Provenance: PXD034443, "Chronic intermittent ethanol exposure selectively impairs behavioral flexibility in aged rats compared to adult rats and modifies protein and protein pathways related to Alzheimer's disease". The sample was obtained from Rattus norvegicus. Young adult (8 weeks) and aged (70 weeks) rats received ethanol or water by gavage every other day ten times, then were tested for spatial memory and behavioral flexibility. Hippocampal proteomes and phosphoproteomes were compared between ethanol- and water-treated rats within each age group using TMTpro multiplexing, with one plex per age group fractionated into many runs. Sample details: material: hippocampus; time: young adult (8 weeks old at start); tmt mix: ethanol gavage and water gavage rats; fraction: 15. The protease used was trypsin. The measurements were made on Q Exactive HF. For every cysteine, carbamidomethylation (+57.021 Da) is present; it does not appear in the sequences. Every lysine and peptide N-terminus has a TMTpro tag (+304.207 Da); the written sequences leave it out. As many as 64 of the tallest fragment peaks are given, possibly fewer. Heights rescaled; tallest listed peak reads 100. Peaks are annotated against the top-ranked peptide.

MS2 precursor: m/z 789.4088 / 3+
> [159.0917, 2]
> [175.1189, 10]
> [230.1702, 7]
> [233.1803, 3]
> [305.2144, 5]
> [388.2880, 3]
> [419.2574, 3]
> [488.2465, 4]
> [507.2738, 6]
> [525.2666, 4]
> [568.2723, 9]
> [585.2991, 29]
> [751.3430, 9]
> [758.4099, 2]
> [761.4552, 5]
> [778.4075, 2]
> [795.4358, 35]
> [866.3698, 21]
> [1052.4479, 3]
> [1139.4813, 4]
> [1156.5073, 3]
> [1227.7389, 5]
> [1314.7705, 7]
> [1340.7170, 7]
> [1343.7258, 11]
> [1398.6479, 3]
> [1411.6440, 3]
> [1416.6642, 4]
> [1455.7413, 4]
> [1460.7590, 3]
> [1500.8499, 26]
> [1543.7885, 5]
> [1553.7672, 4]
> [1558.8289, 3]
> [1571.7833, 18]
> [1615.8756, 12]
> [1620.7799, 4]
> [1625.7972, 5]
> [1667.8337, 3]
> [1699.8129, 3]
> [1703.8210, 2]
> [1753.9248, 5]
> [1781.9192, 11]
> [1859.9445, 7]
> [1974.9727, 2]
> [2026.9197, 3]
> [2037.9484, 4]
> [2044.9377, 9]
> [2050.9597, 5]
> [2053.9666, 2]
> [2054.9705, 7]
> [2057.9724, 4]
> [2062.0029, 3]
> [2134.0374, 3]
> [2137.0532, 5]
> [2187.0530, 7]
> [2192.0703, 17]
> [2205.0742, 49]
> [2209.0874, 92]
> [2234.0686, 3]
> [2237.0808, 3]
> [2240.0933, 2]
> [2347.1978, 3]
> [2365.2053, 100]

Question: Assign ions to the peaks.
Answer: 795.4358 (y7); 585.2991 (y5); 1500.8499 (y10); 866.3698 (b5); 1571.7833 (b8); 1615.8756 (y11); 1781.9192 (b10); 175.1189 (y1); 568.2723 (y5-NH3); 751.3430 (b4); 1314.7705 (y9); 1859.9445 (y13); 507.2738 (b2); 1543.7885 (a8); 1227.7389 (y8); 305.2144 (cleaved tag); 1753.9248 (a10); 1553.7672 (b8-H2O); 488.2465 (y4); 1139.4813 (b7); 1052.4479 (b6); 778.4075 (y7-NH3); 159.0917 (immonium W); 1974.9727 (y14)

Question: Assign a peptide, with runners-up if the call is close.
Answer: SDEDDWSKPLPPSER (confidence 99%)

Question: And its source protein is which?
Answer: RNA helicase (Ddx3y, A0A8I6A7A4), residues 124 to 138; number of other genes with the same peptide: 2.

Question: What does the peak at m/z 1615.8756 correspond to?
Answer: The m/z 1615.8756 peak is y11, meaning the last 11 residues (DWSKPLPPSER), charge 1+.

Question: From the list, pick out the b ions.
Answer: b2, b4, b5, b6, b7, b8 and b10.